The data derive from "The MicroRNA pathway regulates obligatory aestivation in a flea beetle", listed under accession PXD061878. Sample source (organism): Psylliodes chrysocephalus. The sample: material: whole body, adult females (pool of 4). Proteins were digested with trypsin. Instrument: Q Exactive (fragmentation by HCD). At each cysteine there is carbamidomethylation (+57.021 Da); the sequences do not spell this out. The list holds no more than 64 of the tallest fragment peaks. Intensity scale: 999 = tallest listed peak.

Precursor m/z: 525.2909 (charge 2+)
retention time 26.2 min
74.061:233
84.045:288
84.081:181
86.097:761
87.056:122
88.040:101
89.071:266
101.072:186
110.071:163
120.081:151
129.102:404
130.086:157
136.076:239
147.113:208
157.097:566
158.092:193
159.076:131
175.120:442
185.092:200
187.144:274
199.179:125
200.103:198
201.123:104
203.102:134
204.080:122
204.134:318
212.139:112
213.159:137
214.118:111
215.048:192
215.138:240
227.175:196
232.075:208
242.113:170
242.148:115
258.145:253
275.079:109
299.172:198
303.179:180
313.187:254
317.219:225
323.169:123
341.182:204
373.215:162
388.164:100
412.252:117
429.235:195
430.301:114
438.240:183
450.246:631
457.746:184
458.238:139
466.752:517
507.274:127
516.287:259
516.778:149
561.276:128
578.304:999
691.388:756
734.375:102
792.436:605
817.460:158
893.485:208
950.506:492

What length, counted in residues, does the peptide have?
9 residues in total.

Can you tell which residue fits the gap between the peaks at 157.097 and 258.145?
Measured gap 101.048 versus residue mass 101.048: a match to threonine (T).

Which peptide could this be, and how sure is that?
VGTTLQFQR
Reliability: 99%
Also possible: none in contention

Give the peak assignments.
175.12: y1, 303.18: y2, 450.25: y3, 578.30: y4, 691.39: y5, 792.44: y6, 893.49: y7, 950.51: y8, 157.10: b2, 258.15: b3, 158.09: y1-17, 561.28: y4-17, 438.24: y7-18^2+, 466.75: y8-18^2+, 341.18: b4-18, 129.10: a2, 516.29: precursor-18^2+, 516.78: precursor-17^2+, 159.08: int(GT), 185.09: int(TT-18), 187.14: int(TL-28), 203.10: int(TT), 215.14: int(TL), 242.15: int(LQ), 74.06: imm. T, 84.05: imm. Q-17, 86.10: imm. L/I, 101.07: imm. Q, 120.08: imm. F

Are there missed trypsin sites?
None present.